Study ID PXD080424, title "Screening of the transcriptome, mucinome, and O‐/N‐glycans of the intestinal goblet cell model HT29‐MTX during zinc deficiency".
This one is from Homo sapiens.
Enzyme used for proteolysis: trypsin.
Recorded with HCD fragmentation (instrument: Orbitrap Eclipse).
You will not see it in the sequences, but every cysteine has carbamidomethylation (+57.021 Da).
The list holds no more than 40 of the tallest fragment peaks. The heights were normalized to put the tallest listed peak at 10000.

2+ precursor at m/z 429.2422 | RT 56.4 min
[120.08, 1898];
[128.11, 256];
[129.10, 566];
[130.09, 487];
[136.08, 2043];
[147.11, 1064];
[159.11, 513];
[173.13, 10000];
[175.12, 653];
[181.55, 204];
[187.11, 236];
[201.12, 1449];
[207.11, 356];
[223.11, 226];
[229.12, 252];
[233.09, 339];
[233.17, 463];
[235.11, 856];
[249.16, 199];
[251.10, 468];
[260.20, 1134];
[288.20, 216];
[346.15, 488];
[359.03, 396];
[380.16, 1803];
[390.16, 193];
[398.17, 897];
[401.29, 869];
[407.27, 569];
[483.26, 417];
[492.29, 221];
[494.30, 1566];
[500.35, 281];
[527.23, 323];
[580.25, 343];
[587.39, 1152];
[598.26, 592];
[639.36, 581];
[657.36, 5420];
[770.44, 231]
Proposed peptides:
- SLYSFIK	confident, 99%
Elemental formula: C42H64N8O11
Monoisotopic mass: 856.4695 Da
Backbone bonds with an ion: 6 of 6
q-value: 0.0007
Protein: Annexin A4 (ANXA4, P09525)
Residues the ladder does not order: none
Identified fragments: [(147.11, "y1 +K"), (260.20, "y2 +I"), (407.27, "y3 +F"), (494.30, "y4 +S"), (657.36, "y5 +Y"), (770.44, "y6 +L"), (201.12, "b2 +SL"), (129.10, "y1-H2O"), (130.09, "y1-NH3"), (639.36, "y5-H2O"), (173.13, "a2"), (223.11, "internal-YS-CO"), (233.09, "internal-YS-H2O"), (251.10, "internal-YS"), (380.16, "internal-YSF-H2O"), (398.17, "internal-YSF"), (120.08, "imm. F"), (136.08, "imm. Y")]
Probably mixed in: HPEYAVSVLLR [z=3] - y1 175.12, y2 288.20, y3 401.29, b4 527.23, y5 587.39, b5 598.26